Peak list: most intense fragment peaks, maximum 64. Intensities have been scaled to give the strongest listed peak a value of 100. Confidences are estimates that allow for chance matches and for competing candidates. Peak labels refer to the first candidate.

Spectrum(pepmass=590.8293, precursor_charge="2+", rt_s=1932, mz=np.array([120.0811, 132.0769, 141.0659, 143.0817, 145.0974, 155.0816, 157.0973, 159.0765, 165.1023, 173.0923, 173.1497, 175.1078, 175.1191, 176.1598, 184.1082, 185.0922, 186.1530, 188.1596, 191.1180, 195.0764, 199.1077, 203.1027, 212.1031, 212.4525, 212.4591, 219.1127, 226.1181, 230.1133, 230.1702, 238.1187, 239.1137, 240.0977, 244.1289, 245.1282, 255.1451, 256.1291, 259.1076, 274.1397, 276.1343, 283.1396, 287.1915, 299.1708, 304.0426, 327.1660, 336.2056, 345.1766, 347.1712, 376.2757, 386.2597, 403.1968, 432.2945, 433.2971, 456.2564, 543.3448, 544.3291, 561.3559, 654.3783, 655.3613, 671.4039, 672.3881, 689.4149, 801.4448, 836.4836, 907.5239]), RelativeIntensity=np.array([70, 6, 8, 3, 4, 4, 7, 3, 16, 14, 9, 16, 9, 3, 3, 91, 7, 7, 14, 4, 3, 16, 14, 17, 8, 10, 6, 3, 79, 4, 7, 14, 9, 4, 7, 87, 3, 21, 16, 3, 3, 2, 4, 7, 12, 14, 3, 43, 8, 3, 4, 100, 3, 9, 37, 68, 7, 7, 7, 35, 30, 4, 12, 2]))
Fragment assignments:
y2: 433.2971
b2-H2O: 185.0922
b3-H2O: 256.1291
tag ion: 230.1702
imm F: 120.0811
y3: 561.3559
y1: 376.2757
y3-NH3: 544.3291
y4-NH3: 672.3881
y4: 689.4149
b3: 274.1397
a2: 175.1078
internal FQ: 276.1343
b2: 203.1027
b4: 345.1766
internal TA: 173.0923
internal AF-CO: 191.1180
y5: 836.4836
internal AF: 219.1127
y3-H2O: 543.3448
internal TAA: 244.1289
b4-H2O: 327.1660
y4-H2O: 671.4039
internal TAA-H2O: 226.1181
internal TA-H2O: 155.0816
internal TA-CO: 145.0974
internal AA: 143.0817
internal AFQ: 347.1712
y6: 907.5239
First choice: TTAAFQQGK(tmt) [secure, 99%]
Modifications: a TMT 6/10/11-plex tag on K9; Mass error: -0.9 ppm; Share of listed intensity explained: 79%

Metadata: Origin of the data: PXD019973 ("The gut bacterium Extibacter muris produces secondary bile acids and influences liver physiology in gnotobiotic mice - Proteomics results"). Sample source (organism): Mus musculus. Liver lysed in urea/CHAPS buffer, desalted, TMT-10-plex labelled; nano-UPLC (C18, 150 min gradient) on Q Exactive HF; search against mouse UniProt in ProteomeDiscoverer 2.2. Sample details: material: liver. Digestion enzyme: trypsin. Spectrometer: Q Exactive HF.